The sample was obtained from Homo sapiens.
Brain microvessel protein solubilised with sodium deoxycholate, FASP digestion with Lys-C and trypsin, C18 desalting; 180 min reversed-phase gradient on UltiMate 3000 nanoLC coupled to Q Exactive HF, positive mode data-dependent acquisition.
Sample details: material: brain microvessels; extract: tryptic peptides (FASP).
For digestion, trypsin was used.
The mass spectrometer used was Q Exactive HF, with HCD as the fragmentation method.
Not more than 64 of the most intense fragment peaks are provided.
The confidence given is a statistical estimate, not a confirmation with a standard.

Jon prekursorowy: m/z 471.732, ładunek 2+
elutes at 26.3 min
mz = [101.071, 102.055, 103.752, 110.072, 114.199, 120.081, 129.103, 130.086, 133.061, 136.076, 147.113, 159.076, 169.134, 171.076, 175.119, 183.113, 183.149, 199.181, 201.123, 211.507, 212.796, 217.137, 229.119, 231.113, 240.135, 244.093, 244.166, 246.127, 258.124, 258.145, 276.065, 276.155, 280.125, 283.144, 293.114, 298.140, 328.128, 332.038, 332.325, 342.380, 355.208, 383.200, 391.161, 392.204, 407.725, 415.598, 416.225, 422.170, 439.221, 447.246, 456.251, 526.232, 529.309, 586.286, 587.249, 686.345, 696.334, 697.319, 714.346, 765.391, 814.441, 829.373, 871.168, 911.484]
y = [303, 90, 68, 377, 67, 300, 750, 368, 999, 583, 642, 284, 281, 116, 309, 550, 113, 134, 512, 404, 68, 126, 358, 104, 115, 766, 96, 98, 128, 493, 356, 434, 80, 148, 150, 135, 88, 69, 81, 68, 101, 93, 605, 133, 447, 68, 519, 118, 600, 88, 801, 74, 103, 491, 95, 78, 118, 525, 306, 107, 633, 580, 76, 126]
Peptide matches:
- LDQFYEK, 0.99
Molecular formula: C44H63N9O14 | Monoisotopic mass: 941.4494 Da | Bonds covered: 6 of 6 | Precursor neutral mass: 941.449 Da | Cleavage: one end was not made by the enzyme
Ions assigned:
immonium Q	101.07
immonium E	102.06
immonium F	120.08
y1-H2O	129.10
y1-NH3	130.09
immonium Y	136.08
y1	147.11
a2	201.12
b2	229.12
y2-H2O	258.15
y2	276.16
internal-DQF	391.16
y3	439.22
y4	586.29
y5-H2O	696.33
y5-NH3	697.32
y5	714.35
y6	829.37